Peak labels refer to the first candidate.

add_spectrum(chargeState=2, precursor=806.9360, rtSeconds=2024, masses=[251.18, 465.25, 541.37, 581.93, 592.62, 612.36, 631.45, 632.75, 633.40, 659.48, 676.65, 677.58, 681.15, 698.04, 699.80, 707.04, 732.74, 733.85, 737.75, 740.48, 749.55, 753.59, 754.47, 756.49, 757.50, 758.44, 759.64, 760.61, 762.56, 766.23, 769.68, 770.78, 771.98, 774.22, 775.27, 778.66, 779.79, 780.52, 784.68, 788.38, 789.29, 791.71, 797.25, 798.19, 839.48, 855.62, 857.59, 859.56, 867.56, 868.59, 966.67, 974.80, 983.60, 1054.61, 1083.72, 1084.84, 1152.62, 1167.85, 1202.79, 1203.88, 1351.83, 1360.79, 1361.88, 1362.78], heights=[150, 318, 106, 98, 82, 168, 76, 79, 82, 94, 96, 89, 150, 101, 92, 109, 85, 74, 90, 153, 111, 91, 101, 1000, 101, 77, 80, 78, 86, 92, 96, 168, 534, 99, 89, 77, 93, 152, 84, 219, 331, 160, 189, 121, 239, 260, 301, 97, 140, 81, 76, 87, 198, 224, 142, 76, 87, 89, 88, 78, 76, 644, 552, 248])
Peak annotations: 659.48: y7 | 756.49: y8 | 855.62: y9 | 983.60: y10 | 1054.61: y11 | 1167.85: y12 | 758.44: b8 | 857.59: b9 | 966.67: y10-17 | 541.37: b6-18 | 612.36: b7-18 | 740.48: b8-18 | 839.48: b9-18 | 757.50: y8 M+1
Sequence: TGTGQ[Deamidated]LAQVPGVEVAGK, probable
Error: +6.6 ppm
Matched intensity: 30%
Bond coverage: 6 of 16
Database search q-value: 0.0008
From protein: Penicillin-binding protein 1A/1B (ponA, P39793)
Taxon: Bacillus subtilis

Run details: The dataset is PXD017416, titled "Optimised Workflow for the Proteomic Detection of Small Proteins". The origin of the sample is Bacillus subtilis subsp. subtilis str. 168. The sample: strain: 168 trp+; material: cells (intracellular proteins); extract: Lys-C digest; method: LTQ Orbitrap Elite, CID. Tandem mass spectra were obtained by CID. Fragments were measured at unit resolution, so match them within 0.5 m/z.